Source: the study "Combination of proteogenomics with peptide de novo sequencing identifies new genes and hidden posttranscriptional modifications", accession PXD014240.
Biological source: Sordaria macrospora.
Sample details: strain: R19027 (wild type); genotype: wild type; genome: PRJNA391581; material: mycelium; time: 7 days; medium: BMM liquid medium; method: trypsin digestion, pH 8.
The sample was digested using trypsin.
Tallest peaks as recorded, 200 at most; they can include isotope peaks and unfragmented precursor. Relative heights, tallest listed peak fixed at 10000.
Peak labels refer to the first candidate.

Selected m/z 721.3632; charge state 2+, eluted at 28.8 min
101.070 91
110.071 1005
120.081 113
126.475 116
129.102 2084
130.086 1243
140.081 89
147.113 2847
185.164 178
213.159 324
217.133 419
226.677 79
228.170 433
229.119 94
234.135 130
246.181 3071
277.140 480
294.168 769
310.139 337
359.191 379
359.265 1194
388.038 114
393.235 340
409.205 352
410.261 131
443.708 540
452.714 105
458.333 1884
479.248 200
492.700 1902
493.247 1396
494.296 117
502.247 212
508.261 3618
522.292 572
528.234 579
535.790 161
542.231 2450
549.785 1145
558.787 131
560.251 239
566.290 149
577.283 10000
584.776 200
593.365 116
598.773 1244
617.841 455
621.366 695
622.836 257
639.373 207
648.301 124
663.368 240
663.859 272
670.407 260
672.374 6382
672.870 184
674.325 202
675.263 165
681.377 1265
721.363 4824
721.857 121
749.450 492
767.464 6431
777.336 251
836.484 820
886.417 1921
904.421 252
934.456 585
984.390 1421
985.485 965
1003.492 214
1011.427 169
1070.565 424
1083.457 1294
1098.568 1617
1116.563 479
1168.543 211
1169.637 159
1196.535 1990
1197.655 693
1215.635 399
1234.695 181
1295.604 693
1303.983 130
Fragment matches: 147.11 -> y1 +K; 246.18 -> y2 +V; 359.27 -> y3 +L; 458.33 -> y4 +V; 670.41 -> y6 +PD; 767.46 -> y7 +P; 934.46 -> y8 +S(ph); 294.17 -> b2 +HR; 393.24 -> b3 +V; 508.26 -> b4 +D; 675.26 -> b5 +S(ph); 984.39 -> b8 +PPD; 492.70 -> b8++; 1083.46 -> b9 +V; 542.23 -> b9++; 1196.54 -> b10 +L; 598.77 -> b10++; 1295.60 -> b11 +V; 648.30 -> b11++; 129.10 -> y1-H2O; 130.09 -> y1-NH3; 228.17 -> y2-H2O; 749.45 -> y7-H2O; 836.48 -> y8-H3PO4; 277.14 -> b2-NH3; 577.28 -> b5-H3PO4; 886.42 -> b8-H3PO4; 443.71 -> b8-H3PO4++; 985.49 -> b9-H3PO4; 493.25 -> b9-H3PO4++; 1098.57 -> b10-H3PO4; 549.79 -> b10-H3PO4++; 1168.54 -> a10; 672.37 -> p-H3PO4++; 721.36 -> p++; 185.16 -> int(VL-CO); 213.16 -> int(VL); 310.14 -> int(PPD); 409.21 -> int(PPDV); 522.29 -> int(PPDVL); 110.07 -> imm. H; 672.87 -> p-H3PO4++ 13C
Interpretation: HRVDS(ph)PPDVLVK [confident, 99%]
Modified residues: phosphorylation on S5; Theoretical neutral mass: 1440.7126 Da; Intensity explained: 86%; Taxon: Sordaria macrospora; Precursor neutral mass: 1440.712 Da; Order not shown by the fragments: H1-R2, P7-D8